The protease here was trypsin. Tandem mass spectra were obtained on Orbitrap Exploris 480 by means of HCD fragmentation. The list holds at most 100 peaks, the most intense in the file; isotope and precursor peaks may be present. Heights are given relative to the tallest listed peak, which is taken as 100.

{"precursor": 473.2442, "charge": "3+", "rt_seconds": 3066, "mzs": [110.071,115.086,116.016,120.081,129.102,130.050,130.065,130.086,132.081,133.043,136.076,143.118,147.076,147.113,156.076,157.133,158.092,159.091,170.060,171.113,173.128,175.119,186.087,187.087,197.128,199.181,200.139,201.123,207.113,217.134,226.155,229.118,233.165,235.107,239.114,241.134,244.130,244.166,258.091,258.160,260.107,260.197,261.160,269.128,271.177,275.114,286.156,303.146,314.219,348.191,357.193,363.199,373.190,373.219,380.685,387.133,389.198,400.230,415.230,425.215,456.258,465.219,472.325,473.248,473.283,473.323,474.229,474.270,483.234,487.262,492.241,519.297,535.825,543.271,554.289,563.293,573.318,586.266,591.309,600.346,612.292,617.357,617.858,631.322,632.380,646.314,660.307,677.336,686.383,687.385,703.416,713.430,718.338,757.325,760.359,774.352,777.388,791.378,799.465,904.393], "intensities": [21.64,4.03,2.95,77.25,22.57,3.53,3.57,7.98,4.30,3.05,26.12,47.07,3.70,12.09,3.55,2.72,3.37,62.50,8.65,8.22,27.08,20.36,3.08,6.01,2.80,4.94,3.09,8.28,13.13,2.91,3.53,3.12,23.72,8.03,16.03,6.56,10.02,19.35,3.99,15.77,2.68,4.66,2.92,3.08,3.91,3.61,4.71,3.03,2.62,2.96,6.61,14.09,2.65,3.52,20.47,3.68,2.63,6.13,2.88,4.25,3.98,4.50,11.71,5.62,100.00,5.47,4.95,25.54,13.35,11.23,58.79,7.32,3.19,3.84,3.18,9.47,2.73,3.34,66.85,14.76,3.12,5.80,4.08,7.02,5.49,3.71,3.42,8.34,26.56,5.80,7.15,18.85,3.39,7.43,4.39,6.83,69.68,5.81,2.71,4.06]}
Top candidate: KAPC[+57.0215]EEALC[+57.0215]VIK
Probability correct: 0.90
Modified residues: carbamidomethylation on C4 and carbamidomethylation on C9 | Formula: C60H104N16O19S2 | Share of listed intensity explained: 7% | Backbone bonds with an ion: 8 of 11 | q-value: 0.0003 | Precursor neutral mass: 1416.711 Da
Peak annotations: 147.113 y1, 260.197 y2, 519.297 y4, 632.380 y5, 703.416 y6, 200.139 b2, 229.118 b4^2, 586.266 b5, 129.102 y1-H2O, 130.086 y1-NH3, 473.248 p^3, 133.043 imm(C(cam))